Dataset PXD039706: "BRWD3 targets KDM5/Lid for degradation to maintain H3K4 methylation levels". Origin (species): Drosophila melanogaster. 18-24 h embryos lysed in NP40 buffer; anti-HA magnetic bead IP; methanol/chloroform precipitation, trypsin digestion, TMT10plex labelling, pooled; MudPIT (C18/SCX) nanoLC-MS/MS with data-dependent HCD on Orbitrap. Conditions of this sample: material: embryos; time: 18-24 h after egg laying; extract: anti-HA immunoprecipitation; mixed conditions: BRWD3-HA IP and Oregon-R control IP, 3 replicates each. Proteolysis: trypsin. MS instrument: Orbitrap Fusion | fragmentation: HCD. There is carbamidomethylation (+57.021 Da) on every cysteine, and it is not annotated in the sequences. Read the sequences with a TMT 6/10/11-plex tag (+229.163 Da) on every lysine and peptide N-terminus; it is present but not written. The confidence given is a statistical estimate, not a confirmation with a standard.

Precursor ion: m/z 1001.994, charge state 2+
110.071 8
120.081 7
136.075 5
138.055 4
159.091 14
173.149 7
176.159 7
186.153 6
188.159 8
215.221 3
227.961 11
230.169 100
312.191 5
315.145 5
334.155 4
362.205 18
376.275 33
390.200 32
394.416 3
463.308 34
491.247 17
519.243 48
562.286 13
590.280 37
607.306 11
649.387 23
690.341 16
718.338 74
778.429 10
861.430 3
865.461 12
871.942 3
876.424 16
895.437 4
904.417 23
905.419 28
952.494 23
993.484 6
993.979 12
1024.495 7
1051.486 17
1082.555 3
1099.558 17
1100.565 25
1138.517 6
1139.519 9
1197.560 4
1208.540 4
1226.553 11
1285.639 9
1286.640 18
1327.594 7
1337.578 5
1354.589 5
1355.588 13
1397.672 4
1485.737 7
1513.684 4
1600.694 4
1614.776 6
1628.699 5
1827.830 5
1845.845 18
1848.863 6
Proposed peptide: CEAQWFSSEWSK (confidence 0.99)
Mods: only the fixed ones; Formula: C85[13C]8H133N19[15N]2O26S; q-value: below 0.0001; Precursor neutral mass: 2001.973 Da
Labelled peaks:
m/z 120.081: Imm-F
m/z 159.091: Imm-W
m/z 230.169: cleaved tag
m/z 315.145: QW internal
m/z 334.155: WF internal
m/z 362.205: a1
m/z 376.275: y1
m/z 390.200: b1
m/z 463.308: y2
m/z 491.247: a2
m/z 519.243: b2
m/z 562.286: a3
m/z 590.280: b3
m/z 649.387: y3
m/z 690.341: a4
m/z 718.338: b4
m/z 778.429: y4
m/z 865.461: y5
m/z 876.424: a5
m/z 904.417: b5
m/z 952.494: y6
m/z 993.484: parent-NH3(2+)
m/z 993.979: parent-NH3(2+) 13C
m/z 1051.486: b6
m/z 1099.558: y7
m/z 1138.517: b7
m/z 1285.639: y8
m/z 1354.589: b9